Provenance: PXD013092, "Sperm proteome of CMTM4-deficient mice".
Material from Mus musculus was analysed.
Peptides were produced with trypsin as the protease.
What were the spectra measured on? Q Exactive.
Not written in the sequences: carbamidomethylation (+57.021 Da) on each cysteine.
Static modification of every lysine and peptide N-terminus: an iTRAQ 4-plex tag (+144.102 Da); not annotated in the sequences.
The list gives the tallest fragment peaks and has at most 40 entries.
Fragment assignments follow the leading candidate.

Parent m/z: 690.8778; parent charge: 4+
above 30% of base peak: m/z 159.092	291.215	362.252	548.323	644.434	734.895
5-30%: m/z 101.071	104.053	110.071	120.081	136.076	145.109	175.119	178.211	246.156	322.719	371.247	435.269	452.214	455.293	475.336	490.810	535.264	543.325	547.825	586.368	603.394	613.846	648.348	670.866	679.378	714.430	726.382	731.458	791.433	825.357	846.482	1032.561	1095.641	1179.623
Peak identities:
* 291.22 = y1 +K
* 362.25 = y2 +A
* 475.34 = y3 +L
* 603.39 = y4 +Q
* 731.46 = y5 +Q
* 846.48 = y6 +D
* 1032.56 = y7 +W
* 1179.62 = y8 +F
* 644.43 = b3 +KVQ
* 322.72 = b3++
* 371.25 = b4++ +P
* 455.29 = b6++ +PA
* 490.81 = b7++ +A
* 1095.64 = b8 +D
* 548.32 = b8++
* 613.85 = b9++ +M
* 670.87 = b10++ +N
* 734.90 = b11++ +Q
* 791.43 = b12++ +L
* 586.37 = y4-NH3
* 714.43 = y5-NH3
* 726.38 = b11-NH3++
* 452.21 = internal PPAAD
* 101.07 = Imm-Q
* 104.05 = Imm-M
* 120.08 = Imm-F
* 159.09 = Imm-W
* 145.11 = tag ion
Possible identities:
#1 KVQPPAADMNQLFWDQQLAK (almost certain)
Modified residues: only the fixed ones; Bonds covered: 16 of 19; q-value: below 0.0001; Source protein: GLIPR1-like protein 1 (Glipr1l1, Q9DAG6); Location: 55-74; Organism: Mus musculus; Measured neutral mass: 2759.482 Da